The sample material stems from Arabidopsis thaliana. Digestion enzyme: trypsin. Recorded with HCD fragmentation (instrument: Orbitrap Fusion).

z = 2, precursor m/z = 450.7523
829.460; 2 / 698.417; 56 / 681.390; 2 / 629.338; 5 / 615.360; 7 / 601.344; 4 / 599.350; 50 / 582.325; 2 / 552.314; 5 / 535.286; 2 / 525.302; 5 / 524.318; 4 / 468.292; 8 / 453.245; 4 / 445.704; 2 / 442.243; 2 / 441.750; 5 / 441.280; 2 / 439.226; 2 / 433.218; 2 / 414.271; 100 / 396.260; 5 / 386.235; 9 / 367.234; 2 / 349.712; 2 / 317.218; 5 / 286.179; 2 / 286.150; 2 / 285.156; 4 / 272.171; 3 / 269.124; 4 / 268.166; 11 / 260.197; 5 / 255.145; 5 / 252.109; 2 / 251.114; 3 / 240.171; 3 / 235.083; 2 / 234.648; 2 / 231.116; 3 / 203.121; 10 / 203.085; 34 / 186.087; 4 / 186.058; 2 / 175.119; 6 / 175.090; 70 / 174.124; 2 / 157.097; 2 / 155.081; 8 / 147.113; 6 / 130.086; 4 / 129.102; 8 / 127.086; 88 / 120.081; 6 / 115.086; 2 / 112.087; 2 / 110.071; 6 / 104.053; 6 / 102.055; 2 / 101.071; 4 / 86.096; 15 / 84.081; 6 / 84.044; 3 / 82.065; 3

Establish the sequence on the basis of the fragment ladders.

The neutral mass of the precursor (m/z 450.7523, 2+) is 899.490 Da.

y-ion ladder, read starting at the C-terminus, from H2O plus a proton (19.018):
y1 147.113: +128.095 = K
y2 260.197: +113.084 = L/I
y3 317.218: +57.021 = G
y4 414.271: +97.053 = P
y6 599.350: +185.079 = possibly A + N, or G + Q (order not shown)
y7 698.417: +99.067 = V
y8 829.460: +131.043 = M
Delta mass, final y ion to intact peptide (MH+): 71.04 = A

From these steps alone: AMV(185.079 Da)PGLK. Mass does not tell L from I, so L stands for either.

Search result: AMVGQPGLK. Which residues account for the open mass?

185.079 = GQ (calculated 185.080)
Its calculated mass is 899.490 Da, and the precursor gives 899.490.

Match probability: 99%
Interpreted peaks: 84.044 Q-NH3 immonium; 84.081 K-NH3 immonium; 86.096 L/I immonium; 101.071 Q immonium; 104.053 M immonium; 127.086 int. PG-CO; 129.102 y1-H2O; 130.086 y1-NH3; 147.113 y1; 155.081 int. PG; 157.097 int. VG; 175.090 a2; 186.087 int. GQ; 203.085 b2; 203.121 int. MV-CO; 231.116 int. MV; 260.197 y2; 268.166 int. PGL; 285.156 int. VGQ; 317.218 y3; 349.712 y7 2+; 396.260 y4-H2O; 414.271 y4; 441.750 parent-H2O 2+; 442.243 parent-NH3 2+; 525.302 y5-NH3; 582.325 y6-NH3; 599.350 y6; 681.390 y7-NH3; 698.417 y7; 829.460 y8